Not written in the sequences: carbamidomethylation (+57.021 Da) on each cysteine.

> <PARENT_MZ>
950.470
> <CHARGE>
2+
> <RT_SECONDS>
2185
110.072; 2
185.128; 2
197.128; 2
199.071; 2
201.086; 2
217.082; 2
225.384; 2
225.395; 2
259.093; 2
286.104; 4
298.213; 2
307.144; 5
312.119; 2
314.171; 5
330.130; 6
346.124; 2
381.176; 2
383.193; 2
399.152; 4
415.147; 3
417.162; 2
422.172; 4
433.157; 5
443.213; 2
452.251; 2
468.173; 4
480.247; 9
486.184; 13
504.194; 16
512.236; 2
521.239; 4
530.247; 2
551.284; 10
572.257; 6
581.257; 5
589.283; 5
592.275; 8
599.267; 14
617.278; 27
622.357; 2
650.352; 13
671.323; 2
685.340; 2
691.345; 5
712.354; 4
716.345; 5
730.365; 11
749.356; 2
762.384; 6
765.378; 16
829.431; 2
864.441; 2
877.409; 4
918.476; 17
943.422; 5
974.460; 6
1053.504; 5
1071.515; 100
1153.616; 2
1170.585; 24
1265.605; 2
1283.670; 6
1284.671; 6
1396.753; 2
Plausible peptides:
1. SSEEALIVPPDAVAVDCK: confident, 98%
Modifications: only the fixed ones | Elemental formula: C81H134N20O30S | Calculated mass: 1898.9295 Da | Intensity explained: 77% | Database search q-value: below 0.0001 | Protein match: Integral membrane protein 2B (Itm2b, O89051) | Protein positions: 22-39 | Species: Mus musculus | Measured neutral mass: 1898.925 Da | Residues whose order the peaks leave open: S1-E4, C17-K18
Annotation:
int AL 185.13
int VP 197.13
int SE-H2O 199.07
int EA 201.09
int SE 217.08
int EE 259.09
b3-H2O 286.10
int ALI 298.21
y2 307.14
int EEA-H2O 312.12
int EAL 314.17
int EEA 330.13
int SEE 346.12
int PPDA 381.18
int PDAV 383.19
b4-H2O 415.15
int SEEA 417.16
y3 422.17
b4 433.16
int EEAL 443.21
int PPDAV 480.25
b5-H2O 486.18
b5 504.19
y4 521.24
int PPDAVA 551.28
a6 589.28
y5 592.28
b6-H2O 599.27
b6 617.28
y6 691.35
b7-H2O 712.35
b7 730.37
y7 762.38
b8 829.43
y8 877.41
y9 974.46
y10-H2O 1053.50
y10 1071.52
y11 1170.59
y12 1283.67
y12 M+1 1284.67
y13 1396.75

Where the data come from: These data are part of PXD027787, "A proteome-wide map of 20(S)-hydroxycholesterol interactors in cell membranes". Source species: Mus musculus. Conditions of this sample: strain: NIH3T3; material: cell lysate; extract: biotinylated 20(S)-hydroxycholesterol probe pulldown. The protease here was trypsin. Fragmented using HCD.